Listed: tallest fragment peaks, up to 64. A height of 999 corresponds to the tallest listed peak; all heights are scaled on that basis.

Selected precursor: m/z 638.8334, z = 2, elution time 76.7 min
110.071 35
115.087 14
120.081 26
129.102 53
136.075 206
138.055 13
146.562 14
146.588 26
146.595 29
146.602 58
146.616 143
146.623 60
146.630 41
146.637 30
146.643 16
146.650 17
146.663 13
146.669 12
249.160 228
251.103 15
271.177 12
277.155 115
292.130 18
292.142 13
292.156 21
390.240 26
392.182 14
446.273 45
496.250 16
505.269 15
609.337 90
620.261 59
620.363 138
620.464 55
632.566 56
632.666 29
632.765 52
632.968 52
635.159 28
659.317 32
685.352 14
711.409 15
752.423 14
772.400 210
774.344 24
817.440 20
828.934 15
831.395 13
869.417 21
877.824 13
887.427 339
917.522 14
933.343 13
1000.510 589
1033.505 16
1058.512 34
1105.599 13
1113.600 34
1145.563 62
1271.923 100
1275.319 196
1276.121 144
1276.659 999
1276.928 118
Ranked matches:
1) YIIDYYGTRL [99%]
Intensity explained: 61%
Bonds covered: 7 of 9
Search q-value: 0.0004
Protein: TM2 domain-containing protein 1 (TM2D1, Q9BX74)
Position in protein: 181-190
Taxon: Homo sapiens
Neutral mass: 1275.652 Da
Residues whose order the peaks leave open: G7-R9
Assigned peaks:
immonium Y 136.08
a2 249.16
y2-NH3 271.18
b2 277.16
b3 390.24
internal-IDY 392.18
y4 446.27
b4 505.27
y5 609.34
y6 772.40
b6 831.40
y7-H2O 869.42
y7 887.43
y8 1000.51
y9 1113.60
b9 1145.56
prec 1276.66

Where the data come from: In terms of species, the sample is from Homo sapiens. Recorded for this sample: run type: fraction series; strain: SK-N-MC expressing HLA-A*02:01; material: cells; health: Ewing sarcoma; treatment: untreated; extract: HLA class I peptides (bb7.2 immunoprecipitation); fraction: 6. Take into account that no protease digestion was applied to these peptides. Spectra were acquired on Orbitrap Fusion.